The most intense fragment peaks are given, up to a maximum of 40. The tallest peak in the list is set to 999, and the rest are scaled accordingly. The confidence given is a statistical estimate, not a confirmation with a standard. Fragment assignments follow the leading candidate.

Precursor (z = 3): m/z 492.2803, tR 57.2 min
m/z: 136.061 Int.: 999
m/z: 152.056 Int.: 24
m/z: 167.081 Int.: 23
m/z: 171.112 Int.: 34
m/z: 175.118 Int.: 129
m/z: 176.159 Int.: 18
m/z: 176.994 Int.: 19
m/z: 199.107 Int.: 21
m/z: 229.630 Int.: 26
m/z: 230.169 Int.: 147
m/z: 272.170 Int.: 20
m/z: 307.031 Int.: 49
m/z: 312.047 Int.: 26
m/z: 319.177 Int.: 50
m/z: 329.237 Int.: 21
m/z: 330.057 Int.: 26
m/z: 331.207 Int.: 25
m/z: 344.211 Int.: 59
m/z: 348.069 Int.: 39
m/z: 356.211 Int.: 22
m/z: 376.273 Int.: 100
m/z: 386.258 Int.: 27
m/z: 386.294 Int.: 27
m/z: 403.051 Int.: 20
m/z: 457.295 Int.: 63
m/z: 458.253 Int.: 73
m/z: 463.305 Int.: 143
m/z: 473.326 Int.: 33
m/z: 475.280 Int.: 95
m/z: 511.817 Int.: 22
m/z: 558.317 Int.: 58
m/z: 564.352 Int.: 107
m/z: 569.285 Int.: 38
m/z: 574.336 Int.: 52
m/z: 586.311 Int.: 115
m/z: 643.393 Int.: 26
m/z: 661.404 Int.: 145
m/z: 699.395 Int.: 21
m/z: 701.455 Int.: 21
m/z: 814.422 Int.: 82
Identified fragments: {"376.273": "y1 +K(+229.16)", "463.305": "y2 +S", "564.352": "y3 +T", "661.404": "y4 +P", "331.207": "y4 2+", "344.211": "b1 +(+229.16)-N", "458.253": "b2 +N", "586.311": "b3 +Q", "699.395": "b4 +L", "814.422": "b5 +D", "643.393": "y4-H2O", "569.285": "b3-NH3", "558.317": "a3", "230.169": "intact tag"}
Candidate sequences:
- (+229.16)-NNQLDPTSK(+229.16) (prob. 99%)
Elemental formula: C57[13C]8H109N15[15N]2O21; Precursor error: -0.2 ppm; Cleavages seen: 8 of 8; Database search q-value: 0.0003; Species: Homo sapiens

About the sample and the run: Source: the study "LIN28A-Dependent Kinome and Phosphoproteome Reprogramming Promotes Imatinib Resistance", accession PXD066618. Taxon: Homo sapiens. Sample conditions: material: cells; medium: IMDM with GlutaMAX and 10% fetal bovine serum; extract: pSer/pThr phosphopeptides (Ti4+-IMAC). Proteolysis: trypsin. Spectra from Q Exactive Plus, fragmentation method HCD.